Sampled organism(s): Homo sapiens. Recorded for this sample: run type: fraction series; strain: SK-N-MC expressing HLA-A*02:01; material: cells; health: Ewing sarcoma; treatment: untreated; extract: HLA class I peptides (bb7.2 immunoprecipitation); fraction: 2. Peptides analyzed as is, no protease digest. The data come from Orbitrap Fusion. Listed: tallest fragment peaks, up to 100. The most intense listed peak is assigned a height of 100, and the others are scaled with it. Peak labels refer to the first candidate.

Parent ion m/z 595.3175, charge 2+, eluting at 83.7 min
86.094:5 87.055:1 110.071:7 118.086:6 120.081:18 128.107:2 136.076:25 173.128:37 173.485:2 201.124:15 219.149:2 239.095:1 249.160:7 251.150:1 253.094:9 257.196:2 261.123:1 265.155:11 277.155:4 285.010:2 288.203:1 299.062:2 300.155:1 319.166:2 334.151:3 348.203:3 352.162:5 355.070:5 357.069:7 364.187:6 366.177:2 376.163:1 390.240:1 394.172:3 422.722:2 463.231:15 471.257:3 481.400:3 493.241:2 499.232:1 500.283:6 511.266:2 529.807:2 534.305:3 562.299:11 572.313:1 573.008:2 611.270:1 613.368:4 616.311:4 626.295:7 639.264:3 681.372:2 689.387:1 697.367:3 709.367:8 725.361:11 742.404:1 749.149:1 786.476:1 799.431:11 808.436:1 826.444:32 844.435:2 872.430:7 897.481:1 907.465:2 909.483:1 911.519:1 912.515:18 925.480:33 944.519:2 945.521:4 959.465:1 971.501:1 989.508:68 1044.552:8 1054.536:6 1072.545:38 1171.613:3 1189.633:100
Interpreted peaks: parent (1189.633), y8 (989.508), b9 (1072.545), a2 (173.128), b8 (925.480), y7 (826.444), imm(Y) (136.076), imm(F) (120.081), internal PLHD (463.231), b2 (201.124), internal PLHDV (562.299), y2 (265.155), internal HD (253.094), a9 (1044.552), internal PLHDVF (709.367), internal IY-CO (249.160), imm(H) (110.071), b9-H2O (1054.536), b3 (364.187), y1 (118.086), imm(L/I) (86.094), internal HDV (352.162), y5 (616.311), internal IY (277.155), internal PLH (348.203), internal LHD (366.177), b8-H2O (907.465), internal YPLH (511.266), internal YP (261.123), internal HDVF (499.232), a8 (897.481), y8-H2O (971.501), internal LH (251.150), y7-H2O (808.436)
Shortlist:
* SIYPLHDVFV (prob. 0.99)
Elemental formula: C58H84N12O15; Precursor error: +2.1 ppm; Share of listed intensity explained: 77%; Bonds covered: 5 of 9; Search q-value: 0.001; Protein's organism: Homo sapiens; Neutral mass: 1188.620 Da; Residues the ladder does not order: S1-I2, P4-L5, H6-V8